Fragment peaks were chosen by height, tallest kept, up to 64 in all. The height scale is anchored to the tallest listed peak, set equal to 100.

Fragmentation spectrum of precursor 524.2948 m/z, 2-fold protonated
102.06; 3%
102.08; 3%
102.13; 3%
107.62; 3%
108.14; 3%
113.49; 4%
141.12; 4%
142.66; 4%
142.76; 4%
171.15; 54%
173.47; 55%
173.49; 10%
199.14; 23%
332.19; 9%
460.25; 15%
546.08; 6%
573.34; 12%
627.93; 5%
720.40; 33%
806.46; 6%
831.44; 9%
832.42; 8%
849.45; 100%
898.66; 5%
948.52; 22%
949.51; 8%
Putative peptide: VVEFLQANK
Assignment confidence: 0.99
Molecular formula: C48H78N12O14 | Monoisotopic mass: 1046.5760 Da | Explained intensity: 69% | Measured neutral mass: 1046.575 Da
Marked peaks: 849.45 -> y7, 171.15 -> a2, 720.40 -> y6, 199.14 -> b2, 948.52 -> y8, 460.25 -> y4, 573.34 -> y5, 831.44 -> y7-H2O, 332.19 -> y3, 832.42 -> y7-NH3

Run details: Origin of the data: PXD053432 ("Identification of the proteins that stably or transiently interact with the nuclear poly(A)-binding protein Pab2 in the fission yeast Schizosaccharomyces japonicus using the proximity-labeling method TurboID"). Sampled organism(s): Schizosaccharomyces japonicus. Sample conditions: material: vegetative cells; genotype: parental strain (untagged); treatment: no bait (parental control); extract: streptavidin enrichment of biotinylated proteins. Digestion of the proteins employed trypsin. Fragmentation was carried out by HCD, with Orbitrap Fusion as the instrument.